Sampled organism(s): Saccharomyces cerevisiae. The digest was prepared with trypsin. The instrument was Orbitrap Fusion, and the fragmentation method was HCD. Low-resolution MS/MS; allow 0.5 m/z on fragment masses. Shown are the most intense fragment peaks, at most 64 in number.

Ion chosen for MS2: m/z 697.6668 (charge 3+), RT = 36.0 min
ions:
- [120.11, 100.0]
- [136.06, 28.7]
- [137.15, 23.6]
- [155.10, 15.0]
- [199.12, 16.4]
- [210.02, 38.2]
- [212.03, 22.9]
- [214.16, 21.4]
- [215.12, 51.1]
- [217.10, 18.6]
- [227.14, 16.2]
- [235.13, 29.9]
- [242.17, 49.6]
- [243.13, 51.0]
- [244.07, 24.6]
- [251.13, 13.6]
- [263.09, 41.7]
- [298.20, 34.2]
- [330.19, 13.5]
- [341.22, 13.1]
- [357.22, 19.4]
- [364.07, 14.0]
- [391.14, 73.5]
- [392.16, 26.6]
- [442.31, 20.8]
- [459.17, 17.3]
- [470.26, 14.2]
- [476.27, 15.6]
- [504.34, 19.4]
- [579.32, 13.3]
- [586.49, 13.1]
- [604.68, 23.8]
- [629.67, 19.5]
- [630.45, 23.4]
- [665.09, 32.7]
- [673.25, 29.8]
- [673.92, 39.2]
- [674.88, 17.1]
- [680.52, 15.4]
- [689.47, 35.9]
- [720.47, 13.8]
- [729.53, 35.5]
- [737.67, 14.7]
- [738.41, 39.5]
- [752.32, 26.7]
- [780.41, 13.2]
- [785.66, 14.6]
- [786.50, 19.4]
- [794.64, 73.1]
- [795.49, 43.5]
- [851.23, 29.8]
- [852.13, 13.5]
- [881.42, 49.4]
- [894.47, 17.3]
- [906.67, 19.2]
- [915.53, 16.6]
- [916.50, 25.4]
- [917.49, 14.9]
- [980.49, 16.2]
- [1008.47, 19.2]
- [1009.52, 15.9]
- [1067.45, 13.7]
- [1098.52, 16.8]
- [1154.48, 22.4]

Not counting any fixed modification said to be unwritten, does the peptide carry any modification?
Yes, it carries a heavy SILAC label on K18.

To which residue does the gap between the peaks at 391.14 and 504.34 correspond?
The gap comes to 113.20. The residue that fits is leucine or isoleucine (L/I), residue mass 113.08.

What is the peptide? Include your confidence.
FDQILESSYNNSNHTVSK(+8.01), probability 0.99

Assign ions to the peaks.
m/z 120.11: immonium F
m/z 136.06: immonium Y
m/z 155.10: y1
m/z 235.13: a2
m/z 242.17: y2
m/z 263.09: b2
m/z 341.22: y3
m/z 391.14: b3
m/z 392.16: b3 13C
m/z 442.31: y4
m/z 476.27: a4
m/z 504.34: b4
m/z 579.32: y5
m/z 586.49: y10(2+)
m/z 629.67: y11(2+)
m/z 673.25: y12(2+)
m/z 780.41: y7
m/z 794.64: y14(2+)
m/z 851.23: y15(2+)
m/z 894.47: y8
m/z 916.50: b16-H2O(2+)
m/z 1008.47: y9

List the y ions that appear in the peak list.
y1, y2, y3, y4, y5, y7, y8, y9, y10, y11, y12, y14 and y15.

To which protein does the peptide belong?
ARS-binding factor 1 (ABF1, P14164), residues 366 to 383.

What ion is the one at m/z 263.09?
m/z 263.09 represents b2, namely the first 2 residues (FD), charge 1+.

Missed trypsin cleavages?
Zero.